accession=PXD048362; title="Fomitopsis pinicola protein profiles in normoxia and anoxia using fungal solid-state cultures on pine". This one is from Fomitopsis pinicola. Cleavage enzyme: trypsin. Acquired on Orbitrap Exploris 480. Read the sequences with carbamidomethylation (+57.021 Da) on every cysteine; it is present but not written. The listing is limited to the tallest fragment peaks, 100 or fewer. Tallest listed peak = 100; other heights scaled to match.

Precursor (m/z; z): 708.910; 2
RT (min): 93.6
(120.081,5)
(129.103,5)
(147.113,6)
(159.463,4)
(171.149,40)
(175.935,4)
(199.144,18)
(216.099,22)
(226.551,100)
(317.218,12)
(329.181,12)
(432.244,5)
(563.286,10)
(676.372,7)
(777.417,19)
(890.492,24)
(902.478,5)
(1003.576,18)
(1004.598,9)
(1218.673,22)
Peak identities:
- y1 +K, 147.113
- y3 +GL, 317.218
- y4 +D, 432.244
- y5 +M, 563.286
- y6 +L, 676.372
- y7 +T, 777.417
- y8 +L, 890.492
- y9 +L, 1003.576
- y11 +SQ, 1218.673
- b2 +VV, 199.144
- y1-H2O, 129.103
- a2, 171.149
- internal-SQ, 216.099
- internal-SQL, 329.181
Best hit: VVSQLLTLMDGLK [secure]
Formula: C63H113N15O19S
Explained intensity: 63%
Cleavages seen: 9 of 12
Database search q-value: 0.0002
Order not shown by the fragments: S3-Q4, G11-L12